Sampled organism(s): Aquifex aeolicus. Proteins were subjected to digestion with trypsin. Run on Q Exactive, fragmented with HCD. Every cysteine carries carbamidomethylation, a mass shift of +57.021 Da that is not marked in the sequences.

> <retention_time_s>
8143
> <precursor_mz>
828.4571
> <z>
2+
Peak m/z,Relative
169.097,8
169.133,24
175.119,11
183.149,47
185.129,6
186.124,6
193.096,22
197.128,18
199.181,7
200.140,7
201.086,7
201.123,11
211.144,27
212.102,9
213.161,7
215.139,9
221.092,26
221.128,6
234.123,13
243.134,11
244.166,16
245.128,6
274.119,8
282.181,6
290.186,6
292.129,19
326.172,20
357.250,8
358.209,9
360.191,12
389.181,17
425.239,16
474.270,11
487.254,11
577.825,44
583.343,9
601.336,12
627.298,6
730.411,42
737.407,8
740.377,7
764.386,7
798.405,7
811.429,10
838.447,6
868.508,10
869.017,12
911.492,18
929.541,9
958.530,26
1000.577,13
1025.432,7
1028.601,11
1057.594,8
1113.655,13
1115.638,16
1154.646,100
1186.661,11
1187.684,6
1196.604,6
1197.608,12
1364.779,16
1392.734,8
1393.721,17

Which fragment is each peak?
244.166  y2
357.250  y3
730.411  y6
958.530  y8
1057.594  y9
1154.646  y10
577.825  y10²⁺
1364.779  y12
221.092  b2
292.129  b3
389.181  b4
274.119  b3-H2O
193.096  a2
282.181  internal APL
326.172  internal PVE
425.239  internal PVEV
487.254  internal PFEL

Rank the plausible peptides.
GYAPLPVEVPFELPK
Confidence: 99%
Not ruled out: none

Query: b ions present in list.
b2, b3 and b4.